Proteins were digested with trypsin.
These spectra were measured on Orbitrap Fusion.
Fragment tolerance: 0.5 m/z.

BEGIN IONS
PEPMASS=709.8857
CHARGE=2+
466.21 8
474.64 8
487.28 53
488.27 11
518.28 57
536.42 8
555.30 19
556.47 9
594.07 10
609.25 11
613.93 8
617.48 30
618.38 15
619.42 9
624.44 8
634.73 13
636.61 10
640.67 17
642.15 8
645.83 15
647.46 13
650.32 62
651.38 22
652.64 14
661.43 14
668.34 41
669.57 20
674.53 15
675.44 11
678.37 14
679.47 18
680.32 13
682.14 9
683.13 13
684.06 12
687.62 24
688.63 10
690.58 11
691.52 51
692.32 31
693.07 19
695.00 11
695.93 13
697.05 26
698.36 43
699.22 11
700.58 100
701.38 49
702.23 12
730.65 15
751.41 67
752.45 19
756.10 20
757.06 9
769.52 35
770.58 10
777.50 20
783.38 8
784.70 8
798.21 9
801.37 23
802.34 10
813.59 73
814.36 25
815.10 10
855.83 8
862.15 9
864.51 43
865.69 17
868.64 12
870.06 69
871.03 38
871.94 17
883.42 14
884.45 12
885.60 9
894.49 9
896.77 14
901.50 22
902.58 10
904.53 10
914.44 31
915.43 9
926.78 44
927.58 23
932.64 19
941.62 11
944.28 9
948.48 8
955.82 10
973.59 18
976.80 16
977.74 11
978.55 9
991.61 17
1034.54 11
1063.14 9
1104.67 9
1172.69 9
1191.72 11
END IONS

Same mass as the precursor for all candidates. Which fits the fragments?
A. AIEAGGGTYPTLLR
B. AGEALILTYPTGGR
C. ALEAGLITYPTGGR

Candidate C: ALEAGLITYPTGGR.

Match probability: 99%
Matched peaks:
487.28,y5
488.27,y5 13C
518.28,y10++
555.30,b6
650.32,y6
651.38,y6 13C
668.34,b7
700.58,prec-H2O++
751.41,y7
752.45,y7 13C
769.52,b8
770.58,b8 13C
864.51,y8
865.69,y8 13C
1034.54,y10